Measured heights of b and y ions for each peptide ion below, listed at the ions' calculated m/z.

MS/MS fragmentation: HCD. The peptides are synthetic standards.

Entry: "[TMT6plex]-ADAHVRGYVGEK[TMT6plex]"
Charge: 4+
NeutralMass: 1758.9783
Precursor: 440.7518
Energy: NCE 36
mass_to_charge: [293.8381, 301.2073, 312.6688, 312.8453, 362.2030, 367.1997, 376.2757, 400.2225, 416.2343, 425.2453, 440.2535, 441.2502, 468.7643, 487.2714, 505.3183, 519.3007, 550.2960, 562.3398, 568.8349, 599.8301, 624.3303, 628.3409, 637.3644, 661.4082, 692.8622, 723.3987, 881.4930, 1099.5846]
intensity: [5, 8, 16, 9, 2, 9, 100, 3, 77, 5, 23, 11, 30, 22, 33, 5, 83, 80, 24, 10, 7, 27, 5, 3, 2, 4, 2, 2]
label: ["b6+++", "b1", "b4++", "b7+++", "b5++", "b8+++", "y1", "b9+++", "b2", "y9+++", "b6++", "y6++", "b7++", "b3", "y2", "y7++", "b8++", "y3", "y8++", "b9++", "b4", "b10++", "y9++", "y4", "b11++", "b5", "y6", "b8"]

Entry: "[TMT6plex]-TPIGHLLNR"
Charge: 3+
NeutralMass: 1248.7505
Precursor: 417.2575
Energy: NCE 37
mass_to_charge: [175.1190, 289.1619, 326.6981, 331.2179, 355.2088, 368.2212, 402.2459, 411.7509, 424.7632, 428.2707, 460.2773, 515.3300, 541.3547, 598.3762, 652.3889, 709.4104, 735.4351, 822.4944, 919.5472]
intensity: [31, 10, 14, 100, 4, 8, 50, 1, 1, 3, 2, 71, 23, 73, 10, 22, 5, 3, 2]
label: ["y1", "y2", "y5++", "b1", "y6++", "b5++", "y3", "y7++", "b6++", "b2", "y8++", "y4", "b3", "b4", "y5", "y6", "b5", "y7", "y8"]

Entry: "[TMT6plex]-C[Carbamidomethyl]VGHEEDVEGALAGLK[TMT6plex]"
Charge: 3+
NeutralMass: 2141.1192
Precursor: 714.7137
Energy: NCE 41
mass_to_charge: [342.1785, 376.2757, 390.2009, 406.6998, 471.2211, 489.2693, 489.3598, 528.7345, 546.2907, 546.3813, 578.2687, 617.4184, 642.7900, 671.3008, 683.3497, 706.8193, 730.5024, 801.5396, 812.3922, 858.5610, 941.4348, 987.6036, 1056.4618]
intensity: [31, 31, 9, 31, 23, 8, 8, 100, 28, 30, 9, 27, 6, 12, 13, 1, 9, 2, 4, 7, 2, 3, 5]
label: ["b4++", "y1", "b1", "b5++", "b6++", "b2", "y2", "b7++", "b3", "y3", "b8++", "y4", "b9++", "b10++", "b4", "b11++", "y5", "y6", "b5", "y7", "b6", "y8", "b7"]

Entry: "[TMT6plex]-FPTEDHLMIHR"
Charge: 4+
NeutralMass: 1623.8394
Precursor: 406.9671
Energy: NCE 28
mass_to_charge: [156.5926, 175.1190, 213.1346, 269.4866, 278.6548, 307.8289, 312.1779, 335.1969, 377.2386, 403.7263, 416.8766, 425.2619, 461.2398, 474.2914, 478.7374, 525.7611, 535.2794, 556.3024, 575.3391, 576.2849, 600.7997, 624.8113, 669.3865, 704.3817, 806.4454, 819.4086, 921.4724]
intensity: [2, 18, 2, 4, 1, 4, 25, 4, 100, 19, 3, 24, 12, 1, 9, 14, 5, 36, 6, 13, 1, 1, 19, 2, 1, 5, 1]
label: ["y2++", "y1", "y3++", "y6+++", "y4++", "y7+++", "y2", "y5++", "b1", "y6++", "y10+++", "y3", "y7++", "b2", "b6++", "y8++", "b7++", "y4", "b3", "y9++", "b8++", "y10++", "y5", "b4", "y6", "b5", "y7"]